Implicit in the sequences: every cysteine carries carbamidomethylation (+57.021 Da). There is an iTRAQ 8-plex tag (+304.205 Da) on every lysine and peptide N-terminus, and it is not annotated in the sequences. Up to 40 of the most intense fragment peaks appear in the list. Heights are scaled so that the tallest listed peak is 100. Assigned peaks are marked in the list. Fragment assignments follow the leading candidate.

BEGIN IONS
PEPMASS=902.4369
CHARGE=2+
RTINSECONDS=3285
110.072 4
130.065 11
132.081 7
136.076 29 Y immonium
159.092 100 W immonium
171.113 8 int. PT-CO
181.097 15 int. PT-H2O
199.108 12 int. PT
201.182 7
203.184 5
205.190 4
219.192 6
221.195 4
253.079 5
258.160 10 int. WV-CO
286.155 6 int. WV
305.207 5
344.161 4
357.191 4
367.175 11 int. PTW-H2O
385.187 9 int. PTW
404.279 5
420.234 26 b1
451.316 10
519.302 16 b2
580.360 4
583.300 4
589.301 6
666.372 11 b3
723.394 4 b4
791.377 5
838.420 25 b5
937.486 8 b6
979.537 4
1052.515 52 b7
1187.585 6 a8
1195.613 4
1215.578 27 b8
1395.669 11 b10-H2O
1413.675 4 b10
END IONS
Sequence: DVFGDVDYPTWVS
Certainty: very high
PTMs: only the fixed ones | Molecular formula: C77[13C]7H118N17[15N]O26 | Error: -4.3 ppm | Explained intensity: 78% | Backbone bonds with an ion: 9 of 12 | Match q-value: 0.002 | Protein: Apple domain-containing protein (C7M84_019268, A0A423SF89) | Position in protein: 889-901 | Precursor neutral mass: 1802.859 Da | Cleavage: one end was not made by the enzyme

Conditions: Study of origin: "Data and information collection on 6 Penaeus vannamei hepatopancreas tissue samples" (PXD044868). Source organism: Penaeus vannamei. Recorded for this sample: material: hepatopancreas; treatment: white spot syndrome virus infection; time: 12 h post infection. Protease used: trypsin. For these measurements the instrument was Q Exactive HF.